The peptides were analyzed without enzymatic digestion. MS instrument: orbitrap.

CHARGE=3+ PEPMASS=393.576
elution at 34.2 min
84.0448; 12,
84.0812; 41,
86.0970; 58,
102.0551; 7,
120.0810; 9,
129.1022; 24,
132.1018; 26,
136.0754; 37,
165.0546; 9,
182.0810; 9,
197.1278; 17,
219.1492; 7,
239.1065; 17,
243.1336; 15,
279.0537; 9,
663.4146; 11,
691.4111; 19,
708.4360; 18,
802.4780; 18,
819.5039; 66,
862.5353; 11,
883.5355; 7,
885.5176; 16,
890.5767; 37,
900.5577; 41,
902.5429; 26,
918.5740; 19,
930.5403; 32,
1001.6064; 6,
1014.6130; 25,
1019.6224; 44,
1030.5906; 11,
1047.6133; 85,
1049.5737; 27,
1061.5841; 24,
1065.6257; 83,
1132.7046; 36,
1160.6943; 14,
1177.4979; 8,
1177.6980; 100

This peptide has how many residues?
9 residues in total.

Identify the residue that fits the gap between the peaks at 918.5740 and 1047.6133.
A gap of 129.0393 fits glutamate (E), residue mass 129.0426.

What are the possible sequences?
RQRHLKVEL (very strong, 99%)

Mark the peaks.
{"84.04": "immonium E-H2O", "84.08": "immonium K-NH3", "86.10": "immonium L/I", "102.06": "immonium E", "132.10": "y1", "243.13": "y2-H2O", "663.41": "a5", "691.41": "b5", "802.48": "b6-NH3", "819.50": "b6", "890.58": "a7", "900.56": "b7-H2O", "918.57": "b7", "1019.62": "a8", "1030.59": "b8-NH3", "1047.61": "b8"}

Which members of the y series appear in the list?
y1.

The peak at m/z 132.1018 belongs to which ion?
The peak at m/z 132.1018 comes from y1, that is, the last residue (L), charge 1+.

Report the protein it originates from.
Homer protein homolog 2 (HOMER2, Q9NSB8), residues 318 to 326.

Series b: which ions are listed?
b5, b6, b7 and b8.